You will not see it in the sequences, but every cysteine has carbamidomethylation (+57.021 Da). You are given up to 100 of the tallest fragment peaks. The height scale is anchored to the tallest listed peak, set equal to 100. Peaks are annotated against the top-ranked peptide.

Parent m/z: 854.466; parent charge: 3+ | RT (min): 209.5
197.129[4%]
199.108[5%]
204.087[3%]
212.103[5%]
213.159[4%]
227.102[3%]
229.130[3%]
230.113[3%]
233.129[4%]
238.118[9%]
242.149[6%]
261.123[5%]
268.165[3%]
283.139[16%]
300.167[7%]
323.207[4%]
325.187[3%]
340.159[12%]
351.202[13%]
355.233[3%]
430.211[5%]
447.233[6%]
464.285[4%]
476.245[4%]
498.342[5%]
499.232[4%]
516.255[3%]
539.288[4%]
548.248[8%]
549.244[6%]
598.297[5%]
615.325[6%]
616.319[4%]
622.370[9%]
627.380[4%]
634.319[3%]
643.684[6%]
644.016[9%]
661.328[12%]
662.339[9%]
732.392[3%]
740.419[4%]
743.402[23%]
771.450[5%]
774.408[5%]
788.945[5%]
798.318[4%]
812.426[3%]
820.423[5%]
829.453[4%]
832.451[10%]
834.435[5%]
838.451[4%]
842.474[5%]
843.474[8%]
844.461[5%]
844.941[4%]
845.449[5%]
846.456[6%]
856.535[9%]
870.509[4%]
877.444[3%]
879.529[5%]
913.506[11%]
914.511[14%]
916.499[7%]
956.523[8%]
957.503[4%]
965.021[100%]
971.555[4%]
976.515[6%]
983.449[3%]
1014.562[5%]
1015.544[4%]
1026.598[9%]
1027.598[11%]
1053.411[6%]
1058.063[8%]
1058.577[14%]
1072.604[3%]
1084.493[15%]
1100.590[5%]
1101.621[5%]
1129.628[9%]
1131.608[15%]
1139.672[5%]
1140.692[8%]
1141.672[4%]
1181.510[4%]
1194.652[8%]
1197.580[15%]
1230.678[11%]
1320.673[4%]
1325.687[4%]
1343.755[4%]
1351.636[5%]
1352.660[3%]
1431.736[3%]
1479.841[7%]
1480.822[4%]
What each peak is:
ion	m/z
y18^2+	965.021
b2-NH3	283.139
y21^2+	1131.608
y15^2+	832.451
y20^2+	1058.063
y18-NH3^2+	956.523
y11-H2O	1194.652
b2	300.167
y17^2+	916.499
b5-H2O	615.325
b3	447.233
AVA internal	242.149
y4	498.342
y19^2+	1014.562
b3-NH3	430.211
b5-NH3	616.319
y5	627.380
b4-H2O	516.255
PAV internal	268.165
Interpretation: (carb)-KQFSVPPAPTRPSCPAVAEIPLR
Confidence: 0.75
Alternative assignments: K(carb)QFSVPPAPTRPSCPAVAEIPLR (confidence 0.10)
Too few site-determining ions to place the modification firmly.
Protein match: Kinesin-like protein KIF2C (KIF2C, Q99661)
Species: Homo sapiens

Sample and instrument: Taxonomy: Homo sapiens. Sample conditions: strain: LoVo. The protein sample was treated with trypsin for digestion. The data were collected using HCD fragmentation.